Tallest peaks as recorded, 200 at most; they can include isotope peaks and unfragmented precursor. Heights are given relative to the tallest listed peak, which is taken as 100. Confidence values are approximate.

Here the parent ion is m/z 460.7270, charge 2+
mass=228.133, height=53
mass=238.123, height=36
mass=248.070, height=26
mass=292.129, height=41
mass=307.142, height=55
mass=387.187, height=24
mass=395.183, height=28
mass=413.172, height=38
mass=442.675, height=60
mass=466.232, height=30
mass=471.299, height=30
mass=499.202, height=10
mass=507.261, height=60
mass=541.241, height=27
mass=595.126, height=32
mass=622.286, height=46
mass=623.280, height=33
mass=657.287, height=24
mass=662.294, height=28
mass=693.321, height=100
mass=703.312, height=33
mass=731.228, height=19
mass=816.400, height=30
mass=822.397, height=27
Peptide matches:
1. NLADLSC(+57.02)K (99%)
Theoretical neutral mass: 919.4433 Da | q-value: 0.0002 | Neutral mass: 919.439 Da | Stretches of unproven order: N1-L2, L5-S6, C7-K8
Matched peaks: b2 = 228.133, y2 = 307.142, internal ADLS = 387.187, y4 = 507.261, y5 = 622.286, y6 = 693.321

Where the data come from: Species of origin: Flavobacterium johnsoniae. Digested with trypsin. Measurements were performed with timsTOF Pro as the instrument.